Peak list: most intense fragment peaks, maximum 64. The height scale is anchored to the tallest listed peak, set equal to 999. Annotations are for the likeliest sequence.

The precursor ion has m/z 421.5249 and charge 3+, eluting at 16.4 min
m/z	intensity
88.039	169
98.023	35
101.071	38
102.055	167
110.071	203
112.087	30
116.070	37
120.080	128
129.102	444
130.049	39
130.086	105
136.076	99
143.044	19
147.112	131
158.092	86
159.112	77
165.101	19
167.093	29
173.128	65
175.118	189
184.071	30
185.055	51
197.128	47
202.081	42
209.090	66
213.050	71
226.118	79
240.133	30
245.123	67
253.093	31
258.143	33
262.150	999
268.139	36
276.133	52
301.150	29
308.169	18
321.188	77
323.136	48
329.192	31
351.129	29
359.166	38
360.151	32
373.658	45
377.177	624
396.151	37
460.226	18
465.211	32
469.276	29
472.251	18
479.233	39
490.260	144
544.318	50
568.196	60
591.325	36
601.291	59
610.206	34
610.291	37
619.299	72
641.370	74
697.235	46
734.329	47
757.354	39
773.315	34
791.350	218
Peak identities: 88.039 [imm D]; 102.055 [imm E]; 112.087 [imm R-NH3]; 158.092 [y1-NH3]; 175.118 [y1]; 202.081 [a2]; 213.050 [b2-NH3]; 245.123 [y2-NH3]; 262.150 [y2]; 301.150 [y5-H2O++]; 359.166 [y3-H2O]; 360.151 [y3-NH3]; 377.177 [y3]; 460.226 [y8++]; 472.251 [y4-H2O]; 490.260 [y4]; 601.291 [y5-H2O]; 619.299 [y5]; 734.329 [y6]; 791.350 [y7]
Assignment: NDNKGDELDSR
Reliability: 99%
Modified residues: none | Formula: C48H79N17O23 | Precursor error: -0.5 ppm | Share of listed intensity explained: 53% | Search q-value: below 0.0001 | Residues whose order the peaks leave open: N1-N3

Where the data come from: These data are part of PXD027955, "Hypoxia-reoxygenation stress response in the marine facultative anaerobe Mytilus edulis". Material from Mytilus edulis was analysed. Experimental condition: material: digestive gland mitochondria; extract: phosphoprotein enrichment; treatment: normoxic control. Proteins were subjected to digestion with trypsin. Mass spectrometer used: Q Exactive.